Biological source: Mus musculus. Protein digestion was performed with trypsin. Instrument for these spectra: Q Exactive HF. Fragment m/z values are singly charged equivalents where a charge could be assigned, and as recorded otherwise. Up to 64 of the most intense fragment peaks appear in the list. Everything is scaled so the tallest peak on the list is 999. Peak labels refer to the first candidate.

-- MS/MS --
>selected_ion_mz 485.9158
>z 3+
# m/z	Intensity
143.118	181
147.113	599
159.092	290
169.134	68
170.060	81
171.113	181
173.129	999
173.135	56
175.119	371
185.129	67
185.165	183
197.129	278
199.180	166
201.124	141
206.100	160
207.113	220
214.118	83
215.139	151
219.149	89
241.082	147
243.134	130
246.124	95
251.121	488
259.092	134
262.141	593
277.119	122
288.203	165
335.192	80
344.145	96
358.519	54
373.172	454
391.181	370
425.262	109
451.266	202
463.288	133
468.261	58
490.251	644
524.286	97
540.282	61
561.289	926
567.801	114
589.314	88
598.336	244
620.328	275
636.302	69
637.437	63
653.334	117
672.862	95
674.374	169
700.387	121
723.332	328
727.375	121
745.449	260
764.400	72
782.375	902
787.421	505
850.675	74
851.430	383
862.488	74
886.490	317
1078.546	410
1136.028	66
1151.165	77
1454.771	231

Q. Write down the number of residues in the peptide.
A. Number of residues: 12.

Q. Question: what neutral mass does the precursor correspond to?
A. Multiplying (m/z − 1.00728) by 3 gives a neutral mass of 1454.726 Da.

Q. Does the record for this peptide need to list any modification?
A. No, none to report.

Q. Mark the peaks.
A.
y1 +K	147.113
y2 +D	262.141
y3 +E	391.181
y4 +V	490.251
y5 +A	561.289
y6 +L	674.374
b4	524.286
b5 +E	653.334
b6 +E	782.375
y3-H2O	373.172
b5-NH3	636.302
int. VED	344.145

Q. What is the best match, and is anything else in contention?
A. KTFFEELAVEDK
Estimated confidence: secure, 99%
Alternatives: none

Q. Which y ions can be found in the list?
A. y1, y2, y3, y4, y5 and y6.

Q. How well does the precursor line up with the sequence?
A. Since the calculated m/z is 485.9170, the error works out to -2.6 ppm.

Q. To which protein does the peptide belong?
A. ATP-binding cassette sub-family F member 1 (Abcf1, Q6P542), residues 39 to 50.

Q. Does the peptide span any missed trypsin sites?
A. The chain stayed uncut after K1, which makes 1.